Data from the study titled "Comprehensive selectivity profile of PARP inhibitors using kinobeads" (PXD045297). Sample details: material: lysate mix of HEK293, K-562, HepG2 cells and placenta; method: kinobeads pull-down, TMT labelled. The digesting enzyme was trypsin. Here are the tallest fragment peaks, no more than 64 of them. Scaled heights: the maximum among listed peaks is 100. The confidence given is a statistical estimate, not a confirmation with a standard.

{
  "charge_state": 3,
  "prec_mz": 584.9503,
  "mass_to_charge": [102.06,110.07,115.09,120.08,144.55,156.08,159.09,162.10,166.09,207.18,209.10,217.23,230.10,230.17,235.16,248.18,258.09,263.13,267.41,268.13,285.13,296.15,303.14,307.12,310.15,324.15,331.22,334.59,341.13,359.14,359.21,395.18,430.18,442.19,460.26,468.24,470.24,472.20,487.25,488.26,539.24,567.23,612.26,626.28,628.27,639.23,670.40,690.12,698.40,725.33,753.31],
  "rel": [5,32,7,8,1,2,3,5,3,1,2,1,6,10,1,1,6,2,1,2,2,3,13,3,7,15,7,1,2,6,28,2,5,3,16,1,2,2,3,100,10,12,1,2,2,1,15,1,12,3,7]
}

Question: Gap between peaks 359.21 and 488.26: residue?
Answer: The peaks are 129.05 apart, matching glutamate (E) with residue mass 129.04.

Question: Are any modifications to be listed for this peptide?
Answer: Yes. To report: a TMT 6/10/11-plex tag on the N-terminus and carbamidomethylation on C6.

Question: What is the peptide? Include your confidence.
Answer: {"[+229.1629]-EEPIPC[+57.0215]TAHWHF": "high"}

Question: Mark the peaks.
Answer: 102.06 [imm. E]; 110.07 [imm. H]; 120.08 [imm. F]; 159.09 [imm. W]; 166.09 [y1]; 209.10 [internal-AH]; 230.10 [internal-PC[+57.0215]-CO]; 230.17 [cleaved tag]; 258.09 [internal-PC[+57.0215]]; 285.13 [y2-H2O]; 296.15 [internal-HW-CO]; 303.14 [y2]; 310.15 [internal-TAH]; 324.15 [internal-HW]; 331.22 [a1]; 341.13 [internal-PC[+57.0215]T-H2O]; 359.14 [internal-PC[+57.0215]T]; 359.21 [b1]; 395.18 [internal-AHW]; 430.18 [internal-PC[+57.0215]TA]; 460.26 [a2]; 470.24 [b2-H2O]; 488.26 [b2]; 567.23 [internal-PC[+57.0215]TAH]; 626.28 [y4]; 670.40 [a4]; 698.40 [b4]; 753.31 [internal-PC[+57.0215]TAHW]